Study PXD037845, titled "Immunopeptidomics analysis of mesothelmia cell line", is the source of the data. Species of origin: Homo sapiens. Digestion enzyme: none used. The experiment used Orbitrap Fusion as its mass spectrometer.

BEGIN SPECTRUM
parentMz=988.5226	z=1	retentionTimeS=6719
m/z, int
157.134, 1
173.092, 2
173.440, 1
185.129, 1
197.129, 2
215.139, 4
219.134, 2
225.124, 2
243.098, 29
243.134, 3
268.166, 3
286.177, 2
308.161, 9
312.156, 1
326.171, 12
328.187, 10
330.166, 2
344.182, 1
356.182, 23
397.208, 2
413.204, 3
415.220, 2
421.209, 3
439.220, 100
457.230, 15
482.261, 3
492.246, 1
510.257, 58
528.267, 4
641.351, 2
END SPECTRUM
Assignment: (ac)-AELTALESL (near certain, 99%)
Modifications: acetylation on the N-terminus
Intensity explained: 92%
Bonds covered: 6 of 8
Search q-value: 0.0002
From protein: UBX domain-containing protein 1 (UBXN1, Q04323)
Protein's organism: Homo sapiens
Residues the ladder does not order: A1-E2, S8-L9
Marked peaks:
- y2, 219.134
- b2, 243.098
- b3, 356.182
- b4, 457.230
- b5, 528.267
- b6, 641.351
- y3-H2O, 330.166
- b4-H2O, 439.220
- b5-H2O, 510.257
- a3, 328.187
- internal-AL-CO, 157.134
- internal-TA, 173.092
- internal-AL, 185.129
- internal-LT-H2O, 197.129
- internal-LT, 215.139
- internal-EL-H2O, 225.124
- internal-EL, 243.134
- internal-LTA-H2O, 268.166
- internal-LTA, 286.177
- internal-ELT-H2O, 326.171
- internal-ELT, 344.182
- internal-ELTA, 415.220